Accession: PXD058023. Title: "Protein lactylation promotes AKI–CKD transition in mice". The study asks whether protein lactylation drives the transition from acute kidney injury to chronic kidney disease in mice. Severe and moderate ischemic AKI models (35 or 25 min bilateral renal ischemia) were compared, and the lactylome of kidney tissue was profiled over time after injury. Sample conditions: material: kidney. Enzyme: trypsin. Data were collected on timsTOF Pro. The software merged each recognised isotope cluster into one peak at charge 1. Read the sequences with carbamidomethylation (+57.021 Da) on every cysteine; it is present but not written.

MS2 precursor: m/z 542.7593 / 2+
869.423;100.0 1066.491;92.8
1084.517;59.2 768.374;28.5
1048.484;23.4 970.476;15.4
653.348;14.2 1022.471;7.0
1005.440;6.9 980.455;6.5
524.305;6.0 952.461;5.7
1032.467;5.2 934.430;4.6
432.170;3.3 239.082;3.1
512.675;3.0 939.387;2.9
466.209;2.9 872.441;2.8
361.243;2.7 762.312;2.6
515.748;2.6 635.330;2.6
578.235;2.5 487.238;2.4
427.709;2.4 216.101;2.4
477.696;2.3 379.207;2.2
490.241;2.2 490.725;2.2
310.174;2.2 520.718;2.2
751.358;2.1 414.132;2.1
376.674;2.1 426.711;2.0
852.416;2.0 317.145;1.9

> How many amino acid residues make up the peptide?
Residue count: 8.

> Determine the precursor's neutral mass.
Mass (neutral) 1083.504 Da, computed as (m/z − 1.00728) × 2.

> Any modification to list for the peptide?
Yes, modified as follows: hydroxyisobutyrylation on K6.

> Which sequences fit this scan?
NTTDEK[+86.0368]YK (fairly high, 90%)

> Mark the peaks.
- y2, 310.174
- b3, 317.145
- b4, 432.170
- y3, 524.305
- y4, 653.348
- y5, 768.374
- y6, 869.423
- y7-H2O, 952.461
- y7, 970.476
- precursor, 1084.517

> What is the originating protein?
Complement component receptor 1-like protein (Cr1l, Q64735), residues 435 to 442.

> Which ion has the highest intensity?
Peak m/z 869.423 -> y6: the last 6 residues (TDEKYK), charge 1+.

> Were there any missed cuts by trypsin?
Zero.